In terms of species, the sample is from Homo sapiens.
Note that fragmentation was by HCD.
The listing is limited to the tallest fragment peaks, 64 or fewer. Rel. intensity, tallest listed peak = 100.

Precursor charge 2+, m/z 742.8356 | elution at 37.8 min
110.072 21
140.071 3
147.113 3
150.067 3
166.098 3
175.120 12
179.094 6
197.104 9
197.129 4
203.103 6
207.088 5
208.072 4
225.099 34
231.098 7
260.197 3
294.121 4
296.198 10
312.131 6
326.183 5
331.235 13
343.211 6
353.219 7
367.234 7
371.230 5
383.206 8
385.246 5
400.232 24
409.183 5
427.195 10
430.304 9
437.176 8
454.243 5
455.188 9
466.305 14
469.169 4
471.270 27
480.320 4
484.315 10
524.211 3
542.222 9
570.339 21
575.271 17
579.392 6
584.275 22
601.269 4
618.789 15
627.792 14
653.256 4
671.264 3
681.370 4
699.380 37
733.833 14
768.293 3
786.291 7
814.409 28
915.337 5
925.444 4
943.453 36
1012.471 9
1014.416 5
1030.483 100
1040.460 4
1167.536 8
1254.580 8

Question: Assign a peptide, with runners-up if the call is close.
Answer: TESHSEDEVAGPAR
Confidence in the match: 99%

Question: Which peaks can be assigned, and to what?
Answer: 1030.483 [y10], 699.380 [y7], 943.453 [y9], 225.099 [internal SH], 814.409 [y8], 471.270 [y5], 400.232 [y4], 584.275 [y11 2+], 110.072 [imm(H)], 570.339 [y6], 575.271 [y11-H2O 2+], 618.789 [y12-H2O 2+], 733.833 [precursor-H2O 2+], 627.792 [y12 2+], 175.120 [y1], 427.195 [a4], 542.222 [b5], 1012.471 [y10-H2O], 197.104 [internal SH-CO], 455.188 [b4], 437.176 [b4-H2O], 1254.580 [y12], 1167.536 [y11], 383.206 [y4-NH3], 786.291 [b7], 231.098 [b2], 203.103 [a2], 312.131 [internal SHS], 343.211 [y3], 207.088 [internal SH-H2O], 454.243 [y5-NH3], 326.183 [y3-NH3], 915.337 [b8], 653.256 [b6-H2O], 681.370 [y7-H2O], 925.444 [y9-H2O], 469.169 [internal HSED], 294.121 [internal SHS-H2O], 671.264 [b6], 524.211 [b5-H2O]

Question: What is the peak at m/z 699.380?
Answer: That's y7 at m/z 699.380, in other words the last 7 residues (EVAGPAR), charge 1+.